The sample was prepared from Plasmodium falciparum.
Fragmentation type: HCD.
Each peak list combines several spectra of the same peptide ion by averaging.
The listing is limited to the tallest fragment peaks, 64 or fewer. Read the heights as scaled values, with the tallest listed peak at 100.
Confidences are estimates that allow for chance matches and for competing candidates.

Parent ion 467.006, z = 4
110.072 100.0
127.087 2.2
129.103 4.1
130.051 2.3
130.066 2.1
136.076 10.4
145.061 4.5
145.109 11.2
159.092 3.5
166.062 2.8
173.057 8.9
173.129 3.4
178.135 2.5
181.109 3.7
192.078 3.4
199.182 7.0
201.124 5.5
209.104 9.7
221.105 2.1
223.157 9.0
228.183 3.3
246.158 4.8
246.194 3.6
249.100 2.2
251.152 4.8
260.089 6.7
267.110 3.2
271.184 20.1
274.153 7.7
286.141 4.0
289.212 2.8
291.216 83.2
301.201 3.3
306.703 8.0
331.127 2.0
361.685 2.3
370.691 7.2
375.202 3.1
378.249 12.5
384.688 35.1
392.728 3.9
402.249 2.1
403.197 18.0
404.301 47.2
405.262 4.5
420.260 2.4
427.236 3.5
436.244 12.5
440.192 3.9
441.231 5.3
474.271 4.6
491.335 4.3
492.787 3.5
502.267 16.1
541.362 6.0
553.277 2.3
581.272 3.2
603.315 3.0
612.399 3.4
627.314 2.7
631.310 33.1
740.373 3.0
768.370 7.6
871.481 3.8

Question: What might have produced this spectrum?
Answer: (+144.10)-EEVEHIISGDAHIK(+144.10), probability 99%

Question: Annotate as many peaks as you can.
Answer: 110.072 = H immonium, 291.216 = y(1), 404.301 = y(2), 384.688 = b(5)++, 631.310 = b(4), 271.184 = y(3)++, 403.197 = b(2), 502.267 = b(3), 436.244 = y(7)++, 145.109 = intact tag, 209.104 = AH internal, 223.157 = HI-CO internal, 173.057 = GD internal, 306.703 = y(4)++, 274.153 = b(1), 768.370 = b(5), 260.089 = SGD internal, 541.362 = y(3), 201.124 = IS internal, 441.231 = b(6)++, 251.152 = HI internal, 246.158 = a(1), 474.271 = a(3), 145.061 = SG internal, 392.728 = y(6)++, 871.481 = y(7), 181.109 = AH-CO internal, 427.236 = y(7)-H2O++, 492.787 = y(8)++, 612.399 = y(4), 173.129 = IS-CO internal, 267.110 = EH internal, 375.202 = a(2), 603.315 = a(4), 740.373 = a(5), 627.314 = b(10)++, 249.100 = EH-H2O internal, 331.127 = SGDA internal

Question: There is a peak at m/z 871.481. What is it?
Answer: The ion y(7) accounts for m/z 871.481: the last 7 residues (SGDAHIK), charge 1+.

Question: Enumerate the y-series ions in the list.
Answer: y1, y2, y3, y4, y6, y7 and y8.